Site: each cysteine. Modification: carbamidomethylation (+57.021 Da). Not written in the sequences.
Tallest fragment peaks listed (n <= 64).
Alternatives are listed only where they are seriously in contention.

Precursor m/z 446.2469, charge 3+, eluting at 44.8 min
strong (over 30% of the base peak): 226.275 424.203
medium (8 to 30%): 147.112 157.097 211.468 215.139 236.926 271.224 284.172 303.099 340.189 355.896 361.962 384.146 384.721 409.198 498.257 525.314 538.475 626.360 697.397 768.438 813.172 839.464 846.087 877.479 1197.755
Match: SPELAAAATQLHK (prob. 0.99)
Modifications: none
Calculated monoisotopic mass: 1335.7147 Da
Explained intensity: 40%
Backbone bonds with an ion: 7 of 12
Source protein: RRM domain-containing protein (CHLRE_07g352650v5, A0A2K3DLE6)
Location: 304-316
Organism: Chlamydomonas reinhardtii
Stretches of unproven order: S1-A5, Q10-L11
Fragment annotation: a2 = 157.097 | y5 = 626.360 | y7 = 768.438 | y6 = 697.397 | b5 = 498.257 | y2 = 284.172 | internal PEL = 340.189 | y4 = 525.314 | y1 = 147.112 | y7^2 = 384.721 | y8 = 839.464

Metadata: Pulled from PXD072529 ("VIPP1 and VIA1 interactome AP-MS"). The study covers Synechocystis sp. PCC 6803 and Chlamydomonas reinhardtii. Conditions of this sample: extract: co-immunoprecipitation eluate, in-gel trypsin digest. The protein sample was treated with trypsin for digestion. Fragmentation: HCD.